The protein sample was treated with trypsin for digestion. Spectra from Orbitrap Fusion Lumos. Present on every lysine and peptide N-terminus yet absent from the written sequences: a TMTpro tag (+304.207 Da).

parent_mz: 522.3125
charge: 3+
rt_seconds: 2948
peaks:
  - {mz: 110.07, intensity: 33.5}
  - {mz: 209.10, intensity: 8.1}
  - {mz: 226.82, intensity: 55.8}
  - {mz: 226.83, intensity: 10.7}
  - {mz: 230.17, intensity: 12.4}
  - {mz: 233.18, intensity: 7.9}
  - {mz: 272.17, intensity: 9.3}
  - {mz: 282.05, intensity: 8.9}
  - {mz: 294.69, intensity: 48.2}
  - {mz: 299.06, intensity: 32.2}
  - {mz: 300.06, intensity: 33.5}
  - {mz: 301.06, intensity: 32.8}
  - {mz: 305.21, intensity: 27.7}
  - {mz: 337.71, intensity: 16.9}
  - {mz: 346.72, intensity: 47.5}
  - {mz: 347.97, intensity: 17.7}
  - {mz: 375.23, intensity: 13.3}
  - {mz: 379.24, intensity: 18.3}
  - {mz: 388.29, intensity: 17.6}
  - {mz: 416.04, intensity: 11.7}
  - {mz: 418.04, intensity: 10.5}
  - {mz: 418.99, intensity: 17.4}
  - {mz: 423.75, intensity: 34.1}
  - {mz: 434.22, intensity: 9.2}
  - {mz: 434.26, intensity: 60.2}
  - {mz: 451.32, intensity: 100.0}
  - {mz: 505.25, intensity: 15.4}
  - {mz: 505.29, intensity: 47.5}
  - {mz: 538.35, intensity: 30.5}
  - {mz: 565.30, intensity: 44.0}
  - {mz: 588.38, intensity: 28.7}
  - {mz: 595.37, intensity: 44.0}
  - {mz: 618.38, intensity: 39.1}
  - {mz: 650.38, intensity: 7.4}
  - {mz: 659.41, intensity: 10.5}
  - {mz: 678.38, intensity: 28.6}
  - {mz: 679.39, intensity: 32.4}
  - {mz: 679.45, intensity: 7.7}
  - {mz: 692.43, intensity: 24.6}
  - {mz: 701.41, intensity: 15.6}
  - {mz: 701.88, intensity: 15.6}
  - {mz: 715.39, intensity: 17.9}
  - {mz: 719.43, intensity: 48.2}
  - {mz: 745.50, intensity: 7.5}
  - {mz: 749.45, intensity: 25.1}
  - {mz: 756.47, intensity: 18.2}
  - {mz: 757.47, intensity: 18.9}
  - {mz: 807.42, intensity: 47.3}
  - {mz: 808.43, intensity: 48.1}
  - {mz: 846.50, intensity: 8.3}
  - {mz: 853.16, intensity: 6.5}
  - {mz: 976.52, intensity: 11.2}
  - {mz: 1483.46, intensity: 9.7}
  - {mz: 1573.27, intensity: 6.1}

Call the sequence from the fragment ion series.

A neutral mass of 1563.916 Da follows from the precursor at m/z 522.3125 with charge 3+.

The y ions, taken from the C-terminus, build up from water plus a proton (19.018):
y1 451.32: +432.30 = K(+304.21)
y2 538.35: +87.03 = S
y3 595.37: +57.02 = G
y4 692.43: +97.06 = P
y5 749.45: +57.02 = G
y6 846.50: +97.05 = P
From the last y ion to the whole peptide (MH+): 718.42 = a stretch of undetermined residues

Reading the b ions from the N-terminus, with a proton (1.007) as the start:
b1 434.26: +433.25 = E with the terminal +304.21
b2 505.29: +71.03 = A
b3 618.38: +113.09 = L/I
b4 719.43: +101.05 = T

The sequence assigned to this spectrum is EALTPGPGSK, and its computed mass is 1563.912 Da. The steps do not tell L from I, so the letters chosen there are not shown by the ladders.

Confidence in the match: near certain
Ions assigned: cleaved tag (305.21), y4-H2O 2+ (337.71), y4 2+ (346.72), y5 2+ (375.23), y6 2+ (423.75), b1 (434.26), y1 (451.32), b2 (505.29), y2 (538.35), y3 (595.37), b3 (618.38), y4 (692.43), b4-H2O (701.41), b4 (719.43), y5 (749.45), y6 (846.50)